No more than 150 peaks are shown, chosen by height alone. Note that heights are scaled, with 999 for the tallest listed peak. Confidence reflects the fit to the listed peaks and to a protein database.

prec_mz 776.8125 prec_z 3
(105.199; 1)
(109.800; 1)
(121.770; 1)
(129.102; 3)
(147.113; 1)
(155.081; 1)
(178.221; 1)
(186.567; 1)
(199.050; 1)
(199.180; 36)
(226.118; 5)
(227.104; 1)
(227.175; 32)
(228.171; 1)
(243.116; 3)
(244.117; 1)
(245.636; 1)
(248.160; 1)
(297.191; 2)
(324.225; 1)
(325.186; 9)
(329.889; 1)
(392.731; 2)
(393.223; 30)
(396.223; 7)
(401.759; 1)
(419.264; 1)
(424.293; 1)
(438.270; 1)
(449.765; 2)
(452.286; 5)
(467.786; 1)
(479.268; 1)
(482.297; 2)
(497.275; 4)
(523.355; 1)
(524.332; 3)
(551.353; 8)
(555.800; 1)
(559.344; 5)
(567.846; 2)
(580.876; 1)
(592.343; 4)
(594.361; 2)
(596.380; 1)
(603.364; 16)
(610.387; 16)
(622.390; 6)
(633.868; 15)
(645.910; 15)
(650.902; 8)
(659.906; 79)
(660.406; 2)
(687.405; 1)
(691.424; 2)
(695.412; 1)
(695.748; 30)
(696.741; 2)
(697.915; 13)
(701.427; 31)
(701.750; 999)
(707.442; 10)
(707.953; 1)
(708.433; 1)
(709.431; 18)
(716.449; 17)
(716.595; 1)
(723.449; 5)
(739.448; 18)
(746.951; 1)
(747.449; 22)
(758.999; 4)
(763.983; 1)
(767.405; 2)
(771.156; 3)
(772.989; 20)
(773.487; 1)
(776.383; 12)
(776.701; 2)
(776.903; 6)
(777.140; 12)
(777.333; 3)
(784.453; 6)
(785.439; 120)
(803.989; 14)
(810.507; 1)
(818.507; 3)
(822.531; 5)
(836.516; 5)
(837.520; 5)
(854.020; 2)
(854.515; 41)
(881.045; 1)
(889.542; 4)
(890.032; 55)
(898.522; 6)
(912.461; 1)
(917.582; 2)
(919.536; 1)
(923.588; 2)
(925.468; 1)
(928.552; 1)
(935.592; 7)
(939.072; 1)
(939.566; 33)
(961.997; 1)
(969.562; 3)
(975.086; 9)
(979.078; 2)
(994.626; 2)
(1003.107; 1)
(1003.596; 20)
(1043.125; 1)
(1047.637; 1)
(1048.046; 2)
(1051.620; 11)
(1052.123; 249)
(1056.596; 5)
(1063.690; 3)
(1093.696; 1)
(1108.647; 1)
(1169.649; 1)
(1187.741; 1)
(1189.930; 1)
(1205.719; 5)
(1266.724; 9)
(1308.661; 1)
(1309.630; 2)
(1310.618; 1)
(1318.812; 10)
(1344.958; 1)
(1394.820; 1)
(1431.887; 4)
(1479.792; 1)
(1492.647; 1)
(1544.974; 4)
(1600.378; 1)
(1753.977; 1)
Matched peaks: y1+ 147.113, y2+ 248.160, y5+ 559.344, y6+ 687.405, y7+ 784.453, y7++ 392.731, y14++ 746.951, y16++ 854.020, y17++ 889.542, y18++ 939.072, y20++ 1003.107, y21++ 1051.620, y21+++ 701.427, b2+ 227.175, b3+ 324.225, b5+ 452.286, b6+ 551.353, b7+ 622.390, b8+ 723.449, b9+ 836.516, b10+ 935.592, b11+ 1063.690, b12++ 580.876, b15+ 1431.887, b15++ 716.449, b16+ 1544.974, b16++ 772.989, y1-H2O+ 129.102, y17-NH3++ 881.045, y21-NH3++ 1043.125, b9-H2O+ 818.507, b10-H2O+ 917.582, b15-H2O++ 707.442, b16-H2O++ 763.983, a2+ 199.180, a5+ 424.293, b16++ 13C 773.487
Sequence: LLPGAVATIVKPLSAIPQPTITK
Confidence: uncertain
Measured neutral mass: 2327.416 Da

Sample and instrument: Fragmentation technique: HCD. The peptides are synthetic standards.